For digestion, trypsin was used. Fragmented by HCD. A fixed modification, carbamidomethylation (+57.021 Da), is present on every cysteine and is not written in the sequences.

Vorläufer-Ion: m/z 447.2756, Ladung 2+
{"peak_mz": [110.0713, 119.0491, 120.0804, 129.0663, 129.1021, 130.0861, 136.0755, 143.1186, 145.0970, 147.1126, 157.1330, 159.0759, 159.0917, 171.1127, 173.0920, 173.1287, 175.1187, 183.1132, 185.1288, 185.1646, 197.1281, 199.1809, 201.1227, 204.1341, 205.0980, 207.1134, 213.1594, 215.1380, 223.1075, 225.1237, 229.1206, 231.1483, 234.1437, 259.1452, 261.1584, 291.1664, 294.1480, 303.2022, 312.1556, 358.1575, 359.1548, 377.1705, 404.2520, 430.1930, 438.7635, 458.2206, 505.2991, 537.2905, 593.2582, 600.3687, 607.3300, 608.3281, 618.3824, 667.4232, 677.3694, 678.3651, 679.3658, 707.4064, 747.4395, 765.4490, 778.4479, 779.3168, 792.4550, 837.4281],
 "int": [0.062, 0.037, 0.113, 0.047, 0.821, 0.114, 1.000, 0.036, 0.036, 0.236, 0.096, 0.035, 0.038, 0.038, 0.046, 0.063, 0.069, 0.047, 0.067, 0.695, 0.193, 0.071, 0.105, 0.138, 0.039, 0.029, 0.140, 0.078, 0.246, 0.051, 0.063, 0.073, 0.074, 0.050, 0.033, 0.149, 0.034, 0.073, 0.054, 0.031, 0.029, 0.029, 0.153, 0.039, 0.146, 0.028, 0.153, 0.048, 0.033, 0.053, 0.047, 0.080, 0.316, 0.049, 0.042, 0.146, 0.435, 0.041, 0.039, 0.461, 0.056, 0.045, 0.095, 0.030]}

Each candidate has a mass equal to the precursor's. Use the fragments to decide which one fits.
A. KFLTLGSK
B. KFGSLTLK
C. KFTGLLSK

Chosen: A (KFLTLGSK). Looking at matched b and y ions, we get 8 for A, 4 for B and 5 for C.

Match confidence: 99%
Peak identities: 120.0804: imm. F, 129.1021: y1-H2O+, 130.0861: y1-NH3+, 147.1126: y1+, 234.1437: y2+, 259.1452: b2-NH3+, 291.1664: y3+, 404.2520: y4+, 438.7635: precursor-NH3++, 505.2991: y5+, 600.3687: y6-H2O+, 618.3824: y6+, 747.4395: b7+, 765.4490: y7+